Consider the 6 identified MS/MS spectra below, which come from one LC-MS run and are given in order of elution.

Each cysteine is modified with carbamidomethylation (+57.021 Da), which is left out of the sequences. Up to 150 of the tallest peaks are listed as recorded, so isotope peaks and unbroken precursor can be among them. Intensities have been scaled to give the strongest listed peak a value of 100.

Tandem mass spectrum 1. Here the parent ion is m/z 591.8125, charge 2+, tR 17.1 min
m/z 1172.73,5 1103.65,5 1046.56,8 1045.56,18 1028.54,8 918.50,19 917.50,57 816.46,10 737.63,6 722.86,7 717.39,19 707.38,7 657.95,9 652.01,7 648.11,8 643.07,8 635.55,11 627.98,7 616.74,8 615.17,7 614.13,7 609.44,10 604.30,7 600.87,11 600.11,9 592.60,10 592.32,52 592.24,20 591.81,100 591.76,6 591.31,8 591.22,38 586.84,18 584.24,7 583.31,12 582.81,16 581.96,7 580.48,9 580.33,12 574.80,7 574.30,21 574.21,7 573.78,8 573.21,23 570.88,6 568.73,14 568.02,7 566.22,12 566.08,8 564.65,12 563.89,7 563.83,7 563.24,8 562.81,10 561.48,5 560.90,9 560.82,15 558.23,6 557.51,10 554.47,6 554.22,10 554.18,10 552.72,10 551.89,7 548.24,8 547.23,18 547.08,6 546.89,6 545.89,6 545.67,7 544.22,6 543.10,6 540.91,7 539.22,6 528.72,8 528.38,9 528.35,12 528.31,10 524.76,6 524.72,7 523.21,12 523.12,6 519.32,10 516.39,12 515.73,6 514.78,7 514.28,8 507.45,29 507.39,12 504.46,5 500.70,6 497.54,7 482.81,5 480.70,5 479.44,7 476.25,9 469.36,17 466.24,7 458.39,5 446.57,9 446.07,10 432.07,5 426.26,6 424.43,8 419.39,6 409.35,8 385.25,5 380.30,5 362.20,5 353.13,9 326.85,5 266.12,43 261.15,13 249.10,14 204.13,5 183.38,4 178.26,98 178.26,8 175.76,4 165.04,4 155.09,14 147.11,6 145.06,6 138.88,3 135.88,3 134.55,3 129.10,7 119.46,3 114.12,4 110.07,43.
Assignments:
* 147.11 = y1
* 204.13 = y2
* 261.15 = y3
* 362.20 = y4
* 476.25 = y5
* 604.30 = y6
* 717.39 = y7
* 816.46 = y8
* 917.50 = y9
* 1045.56 = y10
* 266.12 = b2
* 466.24 = b4
* 707.38 = b6
* 129.10 = y1-H2O
* 1028.54 = y10-NH3
* 514.28 = y10-H2O^2+
* 249.10 = b2-NH3
* 582.81 = prec-H2O^2+
* 591.81 = prec^2+
* 110.07 = Imm-H
* 514.78 = y10-H2O^2+ M+1
* 592.32 = prec^2+ M+1
* 918.50 = y9 M+1
* 1046.56 = y10 M+1
Shortlist:
* HQTVLQNTGGK	very high
Calculated mass: 1181.6153 Da
Matched intensity: 32%
Neutral mass: 1181.610 Da

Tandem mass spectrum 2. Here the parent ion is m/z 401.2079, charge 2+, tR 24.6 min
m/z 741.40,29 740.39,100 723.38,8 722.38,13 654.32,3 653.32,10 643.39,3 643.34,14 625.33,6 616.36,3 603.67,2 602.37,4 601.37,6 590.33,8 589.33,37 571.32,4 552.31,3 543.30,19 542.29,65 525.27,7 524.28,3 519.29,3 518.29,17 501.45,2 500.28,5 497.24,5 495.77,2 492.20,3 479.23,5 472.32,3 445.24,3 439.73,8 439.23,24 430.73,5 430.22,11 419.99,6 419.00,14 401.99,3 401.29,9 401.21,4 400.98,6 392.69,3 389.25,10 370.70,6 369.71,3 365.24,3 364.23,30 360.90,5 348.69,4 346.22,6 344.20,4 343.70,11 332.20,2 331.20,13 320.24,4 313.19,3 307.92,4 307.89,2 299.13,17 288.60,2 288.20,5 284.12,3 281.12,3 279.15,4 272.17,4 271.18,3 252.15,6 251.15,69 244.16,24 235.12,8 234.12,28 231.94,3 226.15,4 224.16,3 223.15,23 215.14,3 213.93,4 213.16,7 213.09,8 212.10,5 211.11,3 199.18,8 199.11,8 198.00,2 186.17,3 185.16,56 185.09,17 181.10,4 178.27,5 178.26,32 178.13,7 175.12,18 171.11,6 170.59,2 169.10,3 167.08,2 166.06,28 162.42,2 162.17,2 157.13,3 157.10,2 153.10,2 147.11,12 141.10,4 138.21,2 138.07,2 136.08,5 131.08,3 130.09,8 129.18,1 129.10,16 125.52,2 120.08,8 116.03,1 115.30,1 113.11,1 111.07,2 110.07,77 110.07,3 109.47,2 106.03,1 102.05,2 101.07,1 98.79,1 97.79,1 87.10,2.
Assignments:
* 175.12 = y1
* 288.20 = y2
* 389.25 = y3
* 518.29 = y4
* 589.33 = y5
* 343.70 = y6^2+
* 213.09 = b2
* 284.12 = b3
* 271.18 = y2-NH3
* 500.28 = y4-H2O
* 571.32 = y5-H2O
* 185.09 = a2
* 392.69 = prec-NH3^2+
* 401.21 = prec^2+
* 102.05 = Imm-E
* 344.20 = y6^2+ M+1
* 519.29 = y4 M+1
* 590.33 = y5 M+1
Shortlist:
* DPAETLR	high
Calculated mass: 800.4028 Da
Matched intensity: 13%
Neutral mass: 800.401 Da
Probable second peptide in the scan: VILHPTPNSPK (3+, m/z 401.57): y1 147.11, b2 213.16, y2 244.16, y3 331.20, y4 445.24, y5 542.29, y6 643.34, y7 740.39

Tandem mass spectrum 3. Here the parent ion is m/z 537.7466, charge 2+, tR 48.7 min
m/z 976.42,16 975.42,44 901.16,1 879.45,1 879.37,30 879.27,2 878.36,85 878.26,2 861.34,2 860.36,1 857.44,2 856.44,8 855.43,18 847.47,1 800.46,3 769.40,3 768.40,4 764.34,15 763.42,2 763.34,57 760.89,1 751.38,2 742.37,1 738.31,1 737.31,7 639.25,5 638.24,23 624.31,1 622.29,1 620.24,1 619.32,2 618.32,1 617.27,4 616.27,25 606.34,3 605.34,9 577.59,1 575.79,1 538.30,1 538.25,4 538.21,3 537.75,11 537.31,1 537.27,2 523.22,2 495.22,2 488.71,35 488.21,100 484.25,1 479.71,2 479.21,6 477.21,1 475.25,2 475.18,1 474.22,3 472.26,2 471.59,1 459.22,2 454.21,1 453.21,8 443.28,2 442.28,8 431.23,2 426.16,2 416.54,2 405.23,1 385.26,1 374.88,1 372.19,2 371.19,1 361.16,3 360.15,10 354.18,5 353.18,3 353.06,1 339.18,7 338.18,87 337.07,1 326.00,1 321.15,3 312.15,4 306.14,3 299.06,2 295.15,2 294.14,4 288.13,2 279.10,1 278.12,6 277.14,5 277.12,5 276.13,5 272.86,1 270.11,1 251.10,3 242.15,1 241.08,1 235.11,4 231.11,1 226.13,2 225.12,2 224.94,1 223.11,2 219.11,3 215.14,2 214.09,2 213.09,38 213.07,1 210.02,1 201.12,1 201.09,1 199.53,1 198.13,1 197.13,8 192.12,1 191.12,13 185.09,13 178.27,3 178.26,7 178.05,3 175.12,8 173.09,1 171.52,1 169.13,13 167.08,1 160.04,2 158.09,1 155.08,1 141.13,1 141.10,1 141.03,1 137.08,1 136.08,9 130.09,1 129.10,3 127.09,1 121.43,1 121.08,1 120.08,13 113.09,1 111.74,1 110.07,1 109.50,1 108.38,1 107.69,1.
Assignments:
* 175.12 = y1
* 338.18 = y2
* 453.21 = y3
* 616.27 = y4
* 763.34 = y5
* 878.36 = y6
* 975.42 = y7
* 488.21 = y7^2+
* 197.13 = b2
* 312.15 = b3
* 459.22 = b4
* 737.31 = b6
* 158.09 = y1-NH3
* 321.15 = y2-NH3
* 860.36 = y6-H2O
* 861.34 = y6-NH3
* 479.21 = y7-H2O^2+
* 294.14 = b3-H2O
* 169.13 = a2
* 431.23 = a4
* 537.75 = prec^2+
* 185.09 = internal-PD-CO
* 213.09 = internal-PD
* 251.10 = internal-YD-CO
* 279.10 = internal-YD
* 360.15 = internal-PDF
* 426.16 = internal-DFY
* 523.22 = internal-PDFY
* 638.24 = internal-PDFYD
* 120.08 = Imm-F
* 136.08 = Imm-Y
* 121.08 = Imm-F M+1
* 137.08 = Imm-Y M+1
* 198.13 = b2 M+1
* 214.09 = internal-PD M+1
* 339.18 = y2 M+1
* 361.16 = internal-PDF M+1
* 454.21 = y3 M+1
* 479.71 = y7-H2O^2+ M+1
* 488.71 = y7^2+ M+1
* 538.25 = prec^2+ M+1
* 617.27 = y4 M+1
* 639.25 = internal-PDFYD M+1
* 738.31 = b6 M+1
* 764.34 = y5 M+1
* 879.37 = y6 M+1
* 976.42 = y7 M+1
Shortlist:
* VPDFYDYR	very high
Calculated mass: 1073.4818 Da
Matched intensity: 76%
Neutral mass: 1073.479 Da

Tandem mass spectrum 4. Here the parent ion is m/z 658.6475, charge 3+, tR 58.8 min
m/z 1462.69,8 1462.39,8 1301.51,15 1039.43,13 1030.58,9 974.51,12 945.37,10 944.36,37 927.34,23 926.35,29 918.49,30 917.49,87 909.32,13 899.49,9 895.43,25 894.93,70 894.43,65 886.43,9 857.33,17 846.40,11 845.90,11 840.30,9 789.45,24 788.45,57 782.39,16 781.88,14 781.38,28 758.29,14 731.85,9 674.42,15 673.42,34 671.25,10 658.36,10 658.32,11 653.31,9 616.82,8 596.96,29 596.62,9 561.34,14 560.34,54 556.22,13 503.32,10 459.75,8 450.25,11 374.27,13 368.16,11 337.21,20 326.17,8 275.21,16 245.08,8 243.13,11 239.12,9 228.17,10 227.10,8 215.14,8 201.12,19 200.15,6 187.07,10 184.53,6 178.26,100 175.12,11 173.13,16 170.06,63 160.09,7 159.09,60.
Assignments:
* 275.21 = y2
* 374.27 = y3
* 503.32 = y4
* 560.34 = y5
* 673.42 = y6
* 337.21 = y6^2+
* 788.45 = y7
* 917.49 = y8
* 1030.58 = y9
* 616.82 = y11^2+
* 1462.69 = y13
* 731.85 = y13^2+
* 781.38 = y14^2+
* 845.90 = y15^2+
* 894.43 = y16^2+
* 596.62 = y16^3+
* 857.33 = b7
* 944.36 = b8
* 1301.51 = b11
* 899.49 = y8-H2O
* 450.25 = y8-H2O^2+
* 926.35 = b8-H2O
* 1039.43 = b9-H2O
* 173.13 = internal-SI-CO
* 187.07 = internal-GE
* 201.12 = internal-SI
* 215.14 = internal-IE-CO
* 227.10 = internal-PE
* 228.17 = internal-VK
* 243.13 = internal-IE
* 245.08 = internal-ED
* 326.17 = internal-PEV
* 556.22 = internal-PEVDD
* 671.25 = internal-PEVDDD
* 159.09 = Imm-W
* 160.09 = Imm-W M+1
* 561.34 = y5 M+1
* 674.42 = y6 M+1
* 781.88 = y14^2+ M+1
* 782.39 = y14^2+ M+2
* 789.45 = y7 M+1
* 846.40 = y15^2+ M+1
* 894.93 = y16^2+ M+1
* 895.43 = y16^2+ M+2
* 918.49 = y8 M+1
* 945.37 = b8 M+1
Shortlist:
* WPEVDDDSIEDLGEVKK	very high
Calculated mass: 1972.9266 Da
Matched intensity: 73%
Neutral mass: 1972.921 Da

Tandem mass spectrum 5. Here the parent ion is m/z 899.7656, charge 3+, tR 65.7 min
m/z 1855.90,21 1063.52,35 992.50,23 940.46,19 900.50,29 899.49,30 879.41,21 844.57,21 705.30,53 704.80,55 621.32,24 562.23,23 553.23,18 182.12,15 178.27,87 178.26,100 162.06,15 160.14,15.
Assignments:
* 621.32 = y5
* 879.41 = y7
* 992.50 = y8
* 1063.52 = y9
* 562.23 = b10^2+
* 704.80 = b13^2+
* 553.23 = b10-H2O^2+
* 705.30 = b13^2+ M+1
Shortlist:
* EHSSEHVTESVADLLALEEPVDYK	high
Calculated mass: 2696.2817 Da
Matched intensity: 42%
Neutral mass: 2696.275 Da

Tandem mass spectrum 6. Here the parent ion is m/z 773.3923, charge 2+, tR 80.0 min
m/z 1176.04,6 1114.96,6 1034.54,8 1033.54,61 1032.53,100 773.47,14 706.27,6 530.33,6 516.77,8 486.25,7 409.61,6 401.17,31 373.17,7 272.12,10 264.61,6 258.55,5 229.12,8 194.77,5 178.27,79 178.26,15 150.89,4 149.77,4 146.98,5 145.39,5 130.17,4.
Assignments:
* 530.33 = y4
* 1032.53 = y8
* 516.77 = y8^2+
* 272.12 = b3
* 401.17 = b4
* 373.17 = a4
* 229.12 = internal-VE
* 1033.54 = y8 M+1
* 1034.54 = y8 M+2
Shortlist:
* GDVEIPFEEILER	high
Calculated mass: 1544.7722 Da
Matched intensity: 58%
Neutral mass: 1544.770 Da

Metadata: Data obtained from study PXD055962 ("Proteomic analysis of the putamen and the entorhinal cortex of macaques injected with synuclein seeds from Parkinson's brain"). Cleavage enzyme: trypsin. Tandem mass spectra were obtained on Orbitrap Fusion Lumos by means of HCD fragmentation.